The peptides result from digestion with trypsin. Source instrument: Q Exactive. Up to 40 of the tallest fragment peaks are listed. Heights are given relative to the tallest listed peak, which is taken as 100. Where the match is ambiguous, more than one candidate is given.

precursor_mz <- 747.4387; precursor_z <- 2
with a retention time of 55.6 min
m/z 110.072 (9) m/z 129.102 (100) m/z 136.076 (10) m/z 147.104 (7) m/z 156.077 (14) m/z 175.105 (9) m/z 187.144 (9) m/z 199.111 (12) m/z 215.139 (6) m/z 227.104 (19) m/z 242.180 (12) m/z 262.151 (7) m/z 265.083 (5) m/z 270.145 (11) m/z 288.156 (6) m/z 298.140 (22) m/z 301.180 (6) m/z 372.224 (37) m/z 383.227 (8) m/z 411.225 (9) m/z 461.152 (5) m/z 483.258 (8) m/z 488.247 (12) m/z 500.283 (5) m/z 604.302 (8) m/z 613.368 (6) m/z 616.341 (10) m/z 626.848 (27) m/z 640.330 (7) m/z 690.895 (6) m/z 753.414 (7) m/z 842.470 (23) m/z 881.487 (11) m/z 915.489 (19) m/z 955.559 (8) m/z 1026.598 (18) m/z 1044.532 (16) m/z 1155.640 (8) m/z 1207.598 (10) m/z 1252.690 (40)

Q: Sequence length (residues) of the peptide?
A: Length: 13 residues.

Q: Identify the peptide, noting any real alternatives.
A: LKPEAITQIQPQK
Reliability: 99%

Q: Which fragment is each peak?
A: 372.22 -> y3; 500.28 -> y4; 613.37 -> y5; 842.47 -> y7; 955.56 -> y8; 1026.60 -> y9; 1155.64 -> y10; 1252.69 -> y11; 626.85 -> y11(2+); 690.90 -> y12(2+); 129.10 -> y1-18; 483.26 -> y4-17; 298.14 -> internal PEA; 411.23 -> internal PEAI; 640.33 -> internal PEAITQ

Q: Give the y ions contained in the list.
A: y3, y4, y5, y7, y8, y9, y10, y11 and y12.

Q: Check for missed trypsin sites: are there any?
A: No missed cleavages.